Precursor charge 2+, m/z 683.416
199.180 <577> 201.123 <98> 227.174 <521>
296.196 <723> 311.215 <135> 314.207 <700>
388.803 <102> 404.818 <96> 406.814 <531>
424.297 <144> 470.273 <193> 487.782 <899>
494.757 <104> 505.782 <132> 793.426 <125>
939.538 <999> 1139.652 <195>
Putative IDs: {"ILSLPGFQLLHK": "90%"}
Mods: none; Formula: C66H108N16O15; Matched intensity: 64%; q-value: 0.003; Protein match: DNA damage-binding protein 1 (ddb1, Q6P6Z0); Stretches of unproven order: P5-K12
Peak assignments: a(2) (199.180), internal LS (201.123), b(2) (227.174), b(3)-H2O (296.196), b(3) (314.207), y(8)++ (470.273), y(8) (939.538), y(10) (1139.652)

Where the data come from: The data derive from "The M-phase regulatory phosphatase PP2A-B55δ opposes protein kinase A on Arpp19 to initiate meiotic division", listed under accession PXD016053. Taxonomy: Xenopus laevis. Peptides were generated by digestion with trypsin. These spectra were measured on Q Exactive Plus.